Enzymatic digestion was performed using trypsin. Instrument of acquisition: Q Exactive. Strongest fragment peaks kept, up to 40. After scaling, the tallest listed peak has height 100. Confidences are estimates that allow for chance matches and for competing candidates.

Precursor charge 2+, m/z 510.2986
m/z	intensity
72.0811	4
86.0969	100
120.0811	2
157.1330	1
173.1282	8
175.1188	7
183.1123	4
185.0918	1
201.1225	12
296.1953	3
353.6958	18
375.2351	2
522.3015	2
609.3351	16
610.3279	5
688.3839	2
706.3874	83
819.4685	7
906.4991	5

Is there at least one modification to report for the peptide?
Modifications to report: none.

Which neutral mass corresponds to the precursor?
With 1.00728 as the proton mass, (m/z − 1.00728) × 2 = 1018.583 Da.

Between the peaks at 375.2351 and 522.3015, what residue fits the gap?
The interval measures 147.0664 and matches phenylalanine (F), residue mass 147.0684.

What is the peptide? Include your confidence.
{"LSIPSFTVR": 0.99}

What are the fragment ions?
72.0811 immonium V
86.0969 immonium L/I
120.0811 immonium F
173.1282 a2
175.1188 y1
183.1123 b2-H2O
185.0918 PS internal
201.1225 b2
296.1953 b3-H2O
353.6958 y6++
375.2351 y3
522.3015 y4
609.3351 y5
688.3839 y6-H2O
706.3874 y6
819.4685 y7
906.4991 y8

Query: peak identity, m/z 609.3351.
The peak at m/z 609.3351 belongs to y5, i.e. the last 5 residues (SFTVR), charge 1+.

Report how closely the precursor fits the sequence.
The theoretical m/z is 510.2978, which gives an error of +1.5 ppm.

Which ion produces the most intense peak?
The ion observed at m/z 86.0969 is immonium L/I. It represents the immonium ion of leucine or isoleucine.

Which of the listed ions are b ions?
b2.